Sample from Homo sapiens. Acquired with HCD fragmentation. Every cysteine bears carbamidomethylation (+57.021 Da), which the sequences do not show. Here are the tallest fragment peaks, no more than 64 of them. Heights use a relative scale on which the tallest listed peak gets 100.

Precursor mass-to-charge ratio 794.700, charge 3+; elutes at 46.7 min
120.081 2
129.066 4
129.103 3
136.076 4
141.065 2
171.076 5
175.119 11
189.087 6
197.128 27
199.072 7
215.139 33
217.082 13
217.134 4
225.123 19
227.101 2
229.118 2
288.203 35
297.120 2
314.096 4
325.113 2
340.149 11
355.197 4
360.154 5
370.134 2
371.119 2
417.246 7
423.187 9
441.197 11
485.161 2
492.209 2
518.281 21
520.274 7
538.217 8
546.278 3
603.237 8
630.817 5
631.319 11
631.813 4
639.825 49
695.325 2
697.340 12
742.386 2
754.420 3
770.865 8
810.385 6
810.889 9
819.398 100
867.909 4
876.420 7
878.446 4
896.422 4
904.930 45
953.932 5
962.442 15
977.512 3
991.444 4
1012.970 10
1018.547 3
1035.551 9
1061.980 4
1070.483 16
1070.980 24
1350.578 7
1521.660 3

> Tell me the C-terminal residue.
Residue: arginine (R).

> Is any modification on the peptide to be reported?
Nope.

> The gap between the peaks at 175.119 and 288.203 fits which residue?
Peak-to-peak difference 113.084; matches leucine or isoleucine (L/I), residue mass 113.084.

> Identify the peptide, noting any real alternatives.
ELDTDGNPFDQDIYGREELR (prob. 0.99)

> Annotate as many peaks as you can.
y13++ at 819.398 | y10++ at 639.825 | y15++ at 904.930 | y2 at 288.203 | a2 at 215.139 | y18++ 13C at 1070.980 | y8++ at 518.281 | b2-H2O at 225.123 | y18++ at 1070.483 | y16++ at 962.442 | DT internal at 217.082 | y11++ at 697.340 | b3-H2O at 340.149 | b4-H2O at 441.197 | y1 at 175.119 | y10-NH3++ at 631.319 | y17++ at 1012.970 | y13-NH3++ at 810.889 | y8 at 1035.551 | y12++ at 770.865 | PFDQD internal at 603.237 | y14++ at 876.420 | DT-H2O internal at 199.072 | y3 at 417.246 | y13-H2O++ at 810.385 | DT-CO internal at 189.087 | y16-NH3++ at 953.932 | PFD internal at 360.154 | y10-H2O++ at 630.817 | y18-NH3++ at 1061.980 | imm(Y) at 136.076 | y14-NH3++ at 867.909 | y15-NH3++ at 896.422 | imm(F) at 120.081 | y6-NH3 at 742.386 | LD internal at 229.118

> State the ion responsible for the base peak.
The annotation at m/z 819.398 is y13++, which stands for the last 13 residues (PFDQDIYGREELR), charge 2+.

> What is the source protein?
Serpin H1 (SERPINH1, P50454), residues 358 to 377.

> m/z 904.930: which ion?
Ion: y15++. m/z: 904.930. Corresponds to the last 15 residues (GNPFDQDIYGREELR), charge 2+.